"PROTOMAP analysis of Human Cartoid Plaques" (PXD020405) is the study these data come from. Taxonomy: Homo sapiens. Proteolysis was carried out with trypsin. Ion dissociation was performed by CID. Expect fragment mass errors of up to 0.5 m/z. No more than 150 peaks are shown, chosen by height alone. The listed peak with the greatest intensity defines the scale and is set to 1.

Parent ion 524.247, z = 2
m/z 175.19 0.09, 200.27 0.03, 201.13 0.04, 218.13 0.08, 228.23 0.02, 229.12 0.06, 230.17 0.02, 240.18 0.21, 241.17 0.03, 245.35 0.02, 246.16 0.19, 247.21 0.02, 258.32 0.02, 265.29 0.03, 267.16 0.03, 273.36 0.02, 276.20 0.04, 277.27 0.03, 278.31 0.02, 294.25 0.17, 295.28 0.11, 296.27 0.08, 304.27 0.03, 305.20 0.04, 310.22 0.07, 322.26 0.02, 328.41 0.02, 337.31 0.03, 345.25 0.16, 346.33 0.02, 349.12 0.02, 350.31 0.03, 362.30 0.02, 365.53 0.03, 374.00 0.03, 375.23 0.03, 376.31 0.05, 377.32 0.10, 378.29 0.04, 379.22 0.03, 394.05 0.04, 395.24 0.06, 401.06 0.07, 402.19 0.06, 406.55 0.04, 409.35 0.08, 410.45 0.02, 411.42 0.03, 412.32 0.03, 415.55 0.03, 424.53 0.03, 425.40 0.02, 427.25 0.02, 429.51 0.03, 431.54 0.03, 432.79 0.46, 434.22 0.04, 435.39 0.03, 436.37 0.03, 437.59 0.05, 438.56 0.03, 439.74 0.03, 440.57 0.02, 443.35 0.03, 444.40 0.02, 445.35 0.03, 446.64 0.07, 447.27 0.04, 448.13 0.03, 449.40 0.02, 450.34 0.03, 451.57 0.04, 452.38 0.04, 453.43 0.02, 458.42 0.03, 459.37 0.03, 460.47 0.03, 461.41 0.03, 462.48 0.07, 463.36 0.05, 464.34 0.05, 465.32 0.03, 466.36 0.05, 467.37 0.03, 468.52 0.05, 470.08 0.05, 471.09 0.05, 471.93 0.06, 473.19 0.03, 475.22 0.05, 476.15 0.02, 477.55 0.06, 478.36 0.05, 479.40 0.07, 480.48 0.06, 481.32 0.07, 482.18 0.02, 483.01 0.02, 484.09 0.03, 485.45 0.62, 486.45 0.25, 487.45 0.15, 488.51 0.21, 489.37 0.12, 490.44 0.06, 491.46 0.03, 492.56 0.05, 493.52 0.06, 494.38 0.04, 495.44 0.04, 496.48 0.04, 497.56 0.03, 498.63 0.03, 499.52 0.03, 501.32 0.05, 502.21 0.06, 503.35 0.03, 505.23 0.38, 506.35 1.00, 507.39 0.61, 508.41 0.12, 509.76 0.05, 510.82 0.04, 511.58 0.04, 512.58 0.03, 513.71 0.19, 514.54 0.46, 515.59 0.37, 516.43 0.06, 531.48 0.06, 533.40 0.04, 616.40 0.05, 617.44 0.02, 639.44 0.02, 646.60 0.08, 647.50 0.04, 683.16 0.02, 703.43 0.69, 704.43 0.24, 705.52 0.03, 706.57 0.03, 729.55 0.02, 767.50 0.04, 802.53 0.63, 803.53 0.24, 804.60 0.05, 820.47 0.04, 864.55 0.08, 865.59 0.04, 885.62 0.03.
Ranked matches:
  AC[+71.0371]VGDVQER, probable
Modified residues: propionamide on C2
Elemental formula: C41H70N14O16S
Calculated monoisotopic mass: 1046.4815 Da
Intensity explained: 19%
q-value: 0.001
Source protein: Thrombospondin-2 (THBS2, P35442)
Position in protein: 532-540
Order not shown by the fragments: A1-C2, G4-V6
Ions assigned: y(1) (175.19), y(2) (304.27), y(6) (703.43), y(7) (802.53), b(2) (246.16), b(3) (345.25), b(6) (616.40), a(2) (218.13), b(6) 13C (617.44), y(6) 13C (704.43), y(7) 13C (803.53)